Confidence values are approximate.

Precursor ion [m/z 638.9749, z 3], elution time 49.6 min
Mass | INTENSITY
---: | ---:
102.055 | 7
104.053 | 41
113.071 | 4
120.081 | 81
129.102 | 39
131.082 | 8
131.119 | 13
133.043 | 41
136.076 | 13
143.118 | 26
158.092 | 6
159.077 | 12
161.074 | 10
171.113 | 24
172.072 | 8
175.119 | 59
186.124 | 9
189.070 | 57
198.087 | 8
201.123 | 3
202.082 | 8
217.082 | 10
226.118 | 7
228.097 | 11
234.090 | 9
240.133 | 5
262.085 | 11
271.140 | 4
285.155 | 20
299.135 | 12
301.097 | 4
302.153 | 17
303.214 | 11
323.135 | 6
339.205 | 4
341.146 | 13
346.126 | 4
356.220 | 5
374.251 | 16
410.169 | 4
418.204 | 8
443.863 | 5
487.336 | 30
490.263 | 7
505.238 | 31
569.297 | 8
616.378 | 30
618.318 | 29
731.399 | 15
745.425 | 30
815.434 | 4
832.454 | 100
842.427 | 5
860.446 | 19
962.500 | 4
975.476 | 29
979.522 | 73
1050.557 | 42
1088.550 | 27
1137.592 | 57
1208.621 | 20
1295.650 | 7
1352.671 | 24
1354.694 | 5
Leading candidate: MGLC[+57.0215]TGSASAFSEELAKR [secure, 99%]
Chemical formula: C79H131N23O28S2; Calculated mass: 1913.8975 Da; Error: +2.8 ppm; Cleavages seen: 15 of 17; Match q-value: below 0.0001; From protein: 1-phosphofructokinase (fruK, A0A0B7GSE7); Measured neutral mass: 1913.903 Da; Residues whose order the peaks leave open: M1-G2, C4-T5
Peak assignments:
102.055 → imm E
104.053 → imm M
120.081 → imm F
131.082 → internal TG-CO
133.043 → imm C(cam)
158.092 → y1-NH3
159.077 → internal TG
161.074 → a2
175.119 → y1
189.070 → b2
217.082 → internal SE
234.090 → internal C[+57.0215]T-CO
262.085 → internal C[+57.0215]T
302.153 → b3
303.214 → y2
346.126 → internal SEE
374.251 → y3
487.336 → y4
490.263 → y8^2
569.297 → y10^2
616.378 → y5
745.425 → y6
815.434 → y7-NH3
832.454 → y7
962.500 → y8-NH3
979.522 → y8
1050.557 → y9
1137.592 → y10
1208.621 → y11
1295.650 → y12
1352.671 → y13
Looks chimeric with: LGNVSNNKLDELLSNER/3 at m/z 639.00, with b2 171.113, b3 285.155, y3 418.204, y4 505.238, y5 618.318, y7 860.446, y8 975.476

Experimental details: Experimental condition: material: cell pellet. Proteins were subjected to digestion with trypsin. Recorded on Q Exactive.